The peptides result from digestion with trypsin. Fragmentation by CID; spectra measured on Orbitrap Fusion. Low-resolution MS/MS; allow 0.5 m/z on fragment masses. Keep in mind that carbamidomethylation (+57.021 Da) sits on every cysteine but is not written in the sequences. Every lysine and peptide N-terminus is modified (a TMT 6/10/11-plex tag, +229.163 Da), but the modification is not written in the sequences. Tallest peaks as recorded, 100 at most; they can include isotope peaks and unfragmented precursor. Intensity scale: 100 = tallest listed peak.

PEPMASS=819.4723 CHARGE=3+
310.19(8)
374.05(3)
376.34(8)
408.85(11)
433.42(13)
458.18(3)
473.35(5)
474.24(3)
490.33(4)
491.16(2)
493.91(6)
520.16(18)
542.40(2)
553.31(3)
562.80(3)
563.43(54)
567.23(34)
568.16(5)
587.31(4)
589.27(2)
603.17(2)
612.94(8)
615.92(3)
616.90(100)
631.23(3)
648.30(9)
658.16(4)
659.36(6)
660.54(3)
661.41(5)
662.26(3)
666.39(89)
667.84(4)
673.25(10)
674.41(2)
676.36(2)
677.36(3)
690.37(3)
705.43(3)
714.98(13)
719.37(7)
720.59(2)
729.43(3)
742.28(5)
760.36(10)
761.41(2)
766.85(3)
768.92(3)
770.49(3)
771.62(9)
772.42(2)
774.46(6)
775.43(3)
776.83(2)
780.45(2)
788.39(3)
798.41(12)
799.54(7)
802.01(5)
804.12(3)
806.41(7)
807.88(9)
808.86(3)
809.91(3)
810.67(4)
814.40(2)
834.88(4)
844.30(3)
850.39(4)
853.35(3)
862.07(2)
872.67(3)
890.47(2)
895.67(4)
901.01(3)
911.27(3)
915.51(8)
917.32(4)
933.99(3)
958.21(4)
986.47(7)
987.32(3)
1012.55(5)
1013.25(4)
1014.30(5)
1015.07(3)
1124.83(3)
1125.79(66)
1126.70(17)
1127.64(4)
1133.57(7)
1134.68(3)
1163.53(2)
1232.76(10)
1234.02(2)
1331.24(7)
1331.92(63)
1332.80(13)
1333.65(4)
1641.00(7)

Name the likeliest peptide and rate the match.
AIQMSPEFVVPLVPAQSGK - confident

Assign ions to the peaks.
616.90 b9^2+
666.39 b10^2+
1125.79 y9
1331.92 b10
563.43 y9^2+
567.23 b8^2+
520.16 y3
1126.70 y9 iso1
1332.80 b10 iso1
714.98 b11^2+
433.42 y2
798.41 y6-18
408.85 y6^2+
760.36 b5
1232.76 b9
673.25 b4
648.30 y4
771.62 b12^2+
612.94 y10^2+
915.51 y7
376.34 y1
986.47 b7
799.54 y6-18 iso1
719.37 y5
1133.57 b8
1641.00 b13
987.32 b7 iso1
1134.68 b8 iso1
761.41 b5 iso1
542.40 b3
674.41 b4 iso1